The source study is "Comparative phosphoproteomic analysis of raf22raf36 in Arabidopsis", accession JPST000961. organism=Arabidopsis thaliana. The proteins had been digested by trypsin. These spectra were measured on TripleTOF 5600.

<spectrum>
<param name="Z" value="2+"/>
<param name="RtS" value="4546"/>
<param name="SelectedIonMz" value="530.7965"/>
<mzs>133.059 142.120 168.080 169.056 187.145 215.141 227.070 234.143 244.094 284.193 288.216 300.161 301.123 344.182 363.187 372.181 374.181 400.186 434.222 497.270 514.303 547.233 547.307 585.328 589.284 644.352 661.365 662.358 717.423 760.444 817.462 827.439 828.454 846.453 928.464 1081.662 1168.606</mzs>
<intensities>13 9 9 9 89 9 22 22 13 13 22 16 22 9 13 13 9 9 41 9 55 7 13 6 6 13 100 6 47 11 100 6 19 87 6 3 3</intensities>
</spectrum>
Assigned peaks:
  234.143 y2 +SK
  363.187 y3 +E
  434.222 y4 +A
  547.307 y5 +I
  717.423 y7 +GL
  846.453 y8 +E
  215.141 b2 +TL
  344.182 b3 +E
  827.439 b8
  828.454 y8-H2O
  187.145 a2
Leading candidate: TLEGLIAESK
Estimated probability: 0.99
Error: -2.6 ppm
Backbone bonds with an ion: 6 of 9
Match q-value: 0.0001
Protein's organism: Arabidopsis thaliana
Neutral mass: 1059.578 Da
Residues the ladder does not order: T1-L2, G4-L5, S9-K10